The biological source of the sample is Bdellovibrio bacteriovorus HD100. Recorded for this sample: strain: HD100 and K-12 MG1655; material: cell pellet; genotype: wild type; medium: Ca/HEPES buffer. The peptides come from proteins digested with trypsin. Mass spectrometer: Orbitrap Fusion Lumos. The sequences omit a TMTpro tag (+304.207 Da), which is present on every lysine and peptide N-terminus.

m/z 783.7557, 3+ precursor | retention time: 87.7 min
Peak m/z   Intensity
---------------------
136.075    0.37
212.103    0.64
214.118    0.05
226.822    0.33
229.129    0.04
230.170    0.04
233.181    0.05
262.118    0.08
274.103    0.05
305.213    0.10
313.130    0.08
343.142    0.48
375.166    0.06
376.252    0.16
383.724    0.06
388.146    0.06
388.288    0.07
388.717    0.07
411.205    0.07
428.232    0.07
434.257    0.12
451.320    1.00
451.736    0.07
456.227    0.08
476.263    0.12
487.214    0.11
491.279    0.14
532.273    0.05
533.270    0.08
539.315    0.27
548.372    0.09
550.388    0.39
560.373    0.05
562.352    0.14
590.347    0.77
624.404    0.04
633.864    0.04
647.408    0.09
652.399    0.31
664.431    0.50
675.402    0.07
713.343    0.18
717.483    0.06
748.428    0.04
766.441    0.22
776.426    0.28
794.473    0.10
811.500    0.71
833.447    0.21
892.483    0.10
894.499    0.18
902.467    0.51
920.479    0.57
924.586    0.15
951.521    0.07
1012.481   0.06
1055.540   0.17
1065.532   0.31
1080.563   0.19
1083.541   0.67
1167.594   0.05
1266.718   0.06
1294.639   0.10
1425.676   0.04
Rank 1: EGVWGSYPNMIFNVK (99%)
Modifications: only the fixed ones
Chemical formula: C97[13C]14H167N21[15N]4O28S
Calculated mass: 2348.2484 Da
Mass error: -1.3 ppm
Share of listed intensity explained: 71%
Source protein: Cis/trans isomerase (cti, Q6MMH8)
Taxon: Bdellovibrio bacteriovorus
Fragment assignments:
451.320 → y1
550.388 → y2
664.431 → y3
811.500 → y4
924.586 → y5
1266.718 → y8
633.864 → y8(2+)
434.257 → b1
491.279 → b2
590.347 → b3
776.426 → b4
833.447 → b5
920.479 → b6
1083.541 → b7
1294.639 → b9
1425.676 → b10
647.408 → y3-17
794.473 → y4-17
902.467 → b6-18
1065.532 → b7-18
562.352 → a3
748.428 → a4
892.483 → a6
212.103 → internal PN
214.118 → internal NV
262.118 → internal FN
343.142 → internal PNM
375.166 → internal YPN
456.227 → internal PNMI
136.075 → imm(Y)
305.213 → cleaved tag